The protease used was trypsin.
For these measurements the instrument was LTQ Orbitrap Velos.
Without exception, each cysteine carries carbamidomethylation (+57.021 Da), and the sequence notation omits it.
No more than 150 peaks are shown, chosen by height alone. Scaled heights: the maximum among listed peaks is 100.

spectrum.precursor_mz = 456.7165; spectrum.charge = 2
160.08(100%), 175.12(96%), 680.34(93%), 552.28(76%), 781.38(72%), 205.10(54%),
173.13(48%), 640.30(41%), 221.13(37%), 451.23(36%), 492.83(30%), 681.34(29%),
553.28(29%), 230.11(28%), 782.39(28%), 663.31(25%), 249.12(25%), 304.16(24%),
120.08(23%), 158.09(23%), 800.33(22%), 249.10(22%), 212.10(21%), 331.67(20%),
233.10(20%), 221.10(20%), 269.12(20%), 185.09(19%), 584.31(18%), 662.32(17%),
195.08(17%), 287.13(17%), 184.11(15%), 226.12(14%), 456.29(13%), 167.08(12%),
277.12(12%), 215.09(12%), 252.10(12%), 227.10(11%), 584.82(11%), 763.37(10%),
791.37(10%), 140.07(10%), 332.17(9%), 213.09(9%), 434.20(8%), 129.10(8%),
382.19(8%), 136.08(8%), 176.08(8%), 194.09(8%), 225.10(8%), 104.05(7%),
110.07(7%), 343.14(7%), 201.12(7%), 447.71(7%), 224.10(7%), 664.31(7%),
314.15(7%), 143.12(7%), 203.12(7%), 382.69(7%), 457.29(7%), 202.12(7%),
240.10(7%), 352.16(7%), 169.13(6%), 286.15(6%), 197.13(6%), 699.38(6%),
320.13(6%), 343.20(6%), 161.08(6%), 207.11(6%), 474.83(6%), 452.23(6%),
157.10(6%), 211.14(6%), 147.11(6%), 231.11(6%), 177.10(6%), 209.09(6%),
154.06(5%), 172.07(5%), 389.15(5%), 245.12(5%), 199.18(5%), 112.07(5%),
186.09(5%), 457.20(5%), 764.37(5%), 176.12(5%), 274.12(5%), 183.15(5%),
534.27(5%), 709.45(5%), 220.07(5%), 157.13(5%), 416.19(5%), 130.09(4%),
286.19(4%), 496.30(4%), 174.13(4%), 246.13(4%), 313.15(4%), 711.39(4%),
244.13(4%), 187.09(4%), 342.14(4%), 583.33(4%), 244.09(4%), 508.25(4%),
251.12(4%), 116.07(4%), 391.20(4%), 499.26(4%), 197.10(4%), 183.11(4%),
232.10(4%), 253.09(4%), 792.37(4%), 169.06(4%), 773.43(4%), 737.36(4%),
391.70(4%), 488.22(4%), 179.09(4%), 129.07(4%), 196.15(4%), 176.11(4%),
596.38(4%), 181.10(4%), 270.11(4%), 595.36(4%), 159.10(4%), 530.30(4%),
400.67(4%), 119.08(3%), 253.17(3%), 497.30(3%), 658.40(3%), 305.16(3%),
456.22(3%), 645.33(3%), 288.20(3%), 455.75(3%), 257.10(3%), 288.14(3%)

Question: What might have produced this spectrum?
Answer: {"MTQTFER": 0.99}

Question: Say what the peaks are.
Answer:
104.05: immonium M
120.08: immonium F
158.09: y1-17
159.10: y1-17 M+1
175.12: y1
176.12: y1 M+1
202.12: int TQ-28
205.10: a2
212.10: int TQ-18
215.09: b2-18
221.13: int TF-28
230.11: int TQ
231.11: int TF-18
233.10: b2
249.12: int TF
277.12: int FE
286.15: y2-18
287.13: y2-17
288.14: y2-17 M+1
304.16: y2
305.16: y2 M+1
331.67: y5-18^2
332.17: y5-18^2 M+1
343.14: b3-18
382.19: y6-18^2
382.69: y6-18^2 M+1
391.20: y6^2
391.70: y6^2 M+1
434.20: y3-17
447.71: prec-18^2
451.23: y3
452.23: y3 M+1
534.27: y4-18
552.28: y4
553.28: y4 M+1
662.32: y5-18
663.31: y5-17
664.31: y5-17 M+1
680.34: y5
681.34: y5 M+1
763.37: y6-18
781.38: y6
782.39: y6 M+1

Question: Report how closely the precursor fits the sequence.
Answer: The error is +1.5 ppm relative to the theoretical m/z of 456.7158.